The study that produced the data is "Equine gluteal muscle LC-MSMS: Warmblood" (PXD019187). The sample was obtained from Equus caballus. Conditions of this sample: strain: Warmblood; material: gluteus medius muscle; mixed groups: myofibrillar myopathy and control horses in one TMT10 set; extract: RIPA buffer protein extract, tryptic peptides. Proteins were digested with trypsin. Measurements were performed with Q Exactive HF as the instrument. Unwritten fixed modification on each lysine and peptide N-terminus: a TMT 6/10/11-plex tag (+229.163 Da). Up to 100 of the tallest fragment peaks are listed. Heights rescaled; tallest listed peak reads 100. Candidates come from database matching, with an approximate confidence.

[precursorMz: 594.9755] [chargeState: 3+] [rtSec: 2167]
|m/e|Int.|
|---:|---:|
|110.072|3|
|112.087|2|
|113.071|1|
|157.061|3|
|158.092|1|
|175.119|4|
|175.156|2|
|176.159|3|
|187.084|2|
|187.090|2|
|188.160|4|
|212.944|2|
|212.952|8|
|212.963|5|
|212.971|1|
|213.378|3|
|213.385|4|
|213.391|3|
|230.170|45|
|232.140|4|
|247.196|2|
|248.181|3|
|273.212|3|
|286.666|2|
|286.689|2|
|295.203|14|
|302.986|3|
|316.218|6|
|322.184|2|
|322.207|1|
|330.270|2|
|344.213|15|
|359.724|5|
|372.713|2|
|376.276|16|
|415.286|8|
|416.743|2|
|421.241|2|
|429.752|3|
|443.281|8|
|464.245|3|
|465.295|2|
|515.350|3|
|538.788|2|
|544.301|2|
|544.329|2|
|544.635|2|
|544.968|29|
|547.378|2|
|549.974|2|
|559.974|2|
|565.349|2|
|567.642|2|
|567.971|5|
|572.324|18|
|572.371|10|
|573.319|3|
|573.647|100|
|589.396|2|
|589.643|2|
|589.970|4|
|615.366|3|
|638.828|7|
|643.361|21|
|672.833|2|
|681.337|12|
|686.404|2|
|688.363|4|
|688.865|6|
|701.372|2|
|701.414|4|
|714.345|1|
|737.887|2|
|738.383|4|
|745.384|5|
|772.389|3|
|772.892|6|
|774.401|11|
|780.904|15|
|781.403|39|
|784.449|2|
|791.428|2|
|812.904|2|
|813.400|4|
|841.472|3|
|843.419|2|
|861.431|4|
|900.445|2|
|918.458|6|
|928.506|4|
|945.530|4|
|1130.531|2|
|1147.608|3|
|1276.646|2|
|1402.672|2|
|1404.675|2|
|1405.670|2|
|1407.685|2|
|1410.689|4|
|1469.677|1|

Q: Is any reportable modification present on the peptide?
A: Yes, oxidation on M8.

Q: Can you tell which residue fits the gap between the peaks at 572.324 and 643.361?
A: A residue mass of 71.037, that of alanine (A), matches the observed gap of 71.037.

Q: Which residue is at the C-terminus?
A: That is lysine (K).

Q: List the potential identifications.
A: {"NVEAMSGM(+15.99)EGRK": "99%"}

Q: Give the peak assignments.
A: 112.087 -> R-NH3 immonium, 230.170 -> intact tag, 286.689 -> y3-NH3^2, 295.203 -> y3^2, 316.218 -> a1, 344.213 -> b1, 359.724 -> y4^2, 376.276 -> y1, 415.286 -> a2, 443.281 -> b2, 515.350 -> y2-NH3, 544.329 -> a3, 572.324 -> b3, 572.371 -> y3-NH3, 573.319 -> b3 iso1, 573.647 -> precursor-CH4SO^3, 589.396 -> y3, 615.366 -> a4, 643.361 -> b4, 701.414 -> y4-NH3, 774.401 -> b5, 843.419 -> b6-H2O, 861.431 -> b6, 900.445 -> b7-H2O, 918.458 -> b7, 945.530 -> y7-CH4SO, 1130.531 -> b9-CH4SO, 1147.608 -> y9-CH4SO, 1276.646 -> y10-CH4SO